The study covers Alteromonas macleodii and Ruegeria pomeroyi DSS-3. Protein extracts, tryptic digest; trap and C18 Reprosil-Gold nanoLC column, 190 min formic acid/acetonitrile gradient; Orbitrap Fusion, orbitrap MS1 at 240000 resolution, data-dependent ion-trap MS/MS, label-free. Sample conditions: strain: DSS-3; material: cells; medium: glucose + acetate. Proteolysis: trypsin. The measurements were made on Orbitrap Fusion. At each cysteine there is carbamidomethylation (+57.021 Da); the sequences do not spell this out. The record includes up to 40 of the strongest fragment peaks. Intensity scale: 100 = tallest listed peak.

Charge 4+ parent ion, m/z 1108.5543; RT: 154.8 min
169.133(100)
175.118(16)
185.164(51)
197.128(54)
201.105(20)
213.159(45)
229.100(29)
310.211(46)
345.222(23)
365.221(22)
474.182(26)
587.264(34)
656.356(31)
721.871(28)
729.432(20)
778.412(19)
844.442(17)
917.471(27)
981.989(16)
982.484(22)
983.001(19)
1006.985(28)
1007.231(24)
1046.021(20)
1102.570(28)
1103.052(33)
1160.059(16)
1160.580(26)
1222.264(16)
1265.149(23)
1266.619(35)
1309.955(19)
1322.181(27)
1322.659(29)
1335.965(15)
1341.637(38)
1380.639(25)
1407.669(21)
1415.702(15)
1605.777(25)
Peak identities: 169.133 = int PV-CO | 175.118 = y1 | 185.164 = a2 | 197.128 = int PV | 201.105 = int PM-CO | 213.159 = b2 | 229.100 = int PM | 310.211 = b3 | 345.222 = y3 | 365.221 = y6²⁺ | 474.182 = int PMMN | 587.264 = int PMMNI | 656.356 = y12²⁺ | 721.871 = y13²⁺ | 729.432 = y6 | 778.412 = y14²⁺ | 917.471 = y16²⁺ | 981.989 = y17²⁺ | 982.484 = y17²⁺ M+1 | 1046.021 = y18²⁺ | 1102.570 = y19²⁺ | 1160.059 = y20²⁺ | 1265.149 = y22²⁺ | 1322.181 = y23²⁺ | 1341.637 = y36³⁺
Call: VLPVPMMNIINGGEHADNPIDIQEFMIMPVAAEDIRDAVR
Certainty: 90%
PTMs: none
Precursor mass error: -0.3 ppm
Intensity explained: 69%
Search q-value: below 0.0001